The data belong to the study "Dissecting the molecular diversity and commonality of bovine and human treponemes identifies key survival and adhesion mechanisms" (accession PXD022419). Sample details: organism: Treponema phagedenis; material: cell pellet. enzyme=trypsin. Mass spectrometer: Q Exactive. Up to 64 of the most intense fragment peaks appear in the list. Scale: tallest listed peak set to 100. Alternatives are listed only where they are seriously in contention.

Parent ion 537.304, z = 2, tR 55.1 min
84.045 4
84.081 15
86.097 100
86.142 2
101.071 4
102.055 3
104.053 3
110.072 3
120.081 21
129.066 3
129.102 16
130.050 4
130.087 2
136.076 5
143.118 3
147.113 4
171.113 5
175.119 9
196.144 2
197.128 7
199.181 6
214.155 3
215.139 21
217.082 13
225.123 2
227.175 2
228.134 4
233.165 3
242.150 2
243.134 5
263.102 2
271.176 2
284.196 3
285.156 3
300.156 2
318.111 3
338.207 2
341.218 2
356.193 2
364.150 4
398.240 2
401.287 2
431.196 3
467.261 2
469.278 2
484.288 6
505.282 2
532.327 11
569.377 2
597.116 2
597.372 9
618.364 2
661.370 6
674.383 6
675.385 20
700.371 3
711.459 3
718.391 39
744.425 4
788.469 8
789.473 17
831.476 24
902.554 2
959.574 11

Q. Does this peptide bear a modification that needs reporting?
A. The answer is no.

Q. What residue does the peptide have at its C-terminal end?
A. That is arginine (R).

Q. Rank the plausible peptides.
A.
- EIIGEMIIR - very strong, 99%

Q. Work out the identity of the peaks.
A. 84.045 imm(E-18), 86.097 imm(L/I), 102.055 a1, 104.053 imm(M), 143.118 int(IG-28), 171.113 int(IG), 175.119 y1, 199.181 int(II-28), 215.139 a2, 225.123 b2-18, 227.175 int(II), 243.134 b2, 271.176 y2-17, 284.196 int(IIG), 300.156 int(IGE), 318.111 int(GEM), 338.207 b3-18, 401.287 y3, 431.196 int(IGEM), 532.327 y4, 661.370 y5, 718.391 y6, 831.476 y7

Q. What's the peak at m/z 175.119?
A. The ion y1 accounts for m/z 175.119: the last residue (R), charge 1+.

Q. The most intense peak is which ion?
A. The peak at m/z 86.097 belongs to imm(L/I), i.e. the immonium ion of leucine or isoleucine.

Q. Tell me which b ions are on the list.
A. b2.